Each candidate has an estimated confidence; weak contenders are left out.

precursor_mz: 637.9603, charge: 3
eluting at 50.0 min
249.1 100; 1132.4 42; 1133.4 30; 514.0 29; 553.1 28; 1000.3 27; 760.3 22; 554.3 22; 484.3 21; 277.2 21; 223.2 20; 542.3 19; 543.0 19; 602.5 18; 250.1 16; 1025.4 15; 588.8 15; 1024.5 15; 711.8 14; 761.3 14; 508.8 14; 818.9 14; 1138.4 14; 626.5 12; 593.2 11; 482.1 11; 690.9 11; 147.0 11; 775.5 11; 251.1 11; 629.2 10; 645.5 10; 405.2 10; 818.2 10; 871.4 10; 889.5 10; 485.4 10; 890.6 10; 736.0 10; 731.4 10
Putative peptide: YISSDDVDQEYIAHEK
Certainty: near certain
Theoretical neutral mass: 1910.8534 Da
Cleavages seen: 7 of 15
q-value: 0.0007
Organism: Filifactor alocis
Explained peaks: y1 at 147.0, a2 at 249.1, b2 at 277.2, y4 at 484.3, y12++ at 731.4, y6 at 760.3, y6 isotope at 761.3, y14++ at 818.2, y7-H2O at 871.4, y7 at 889.5, y9 at 1132.4, y9 isotope at 1133.4

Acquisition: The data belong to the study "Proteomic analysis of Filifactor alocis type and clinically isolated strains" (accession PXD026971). The origin of the sample is Filifactor alocis. The sample: material: cells; medium: fastidious anaerobe agar; time: 3 days; extract: tryptic digest (PreOmics iST). Digested with trypsin. Recorded with HCD fragmentation (instrument: Orbitrap Fusion). Fragment masses are of low resolution, good to about 0.5 m/z.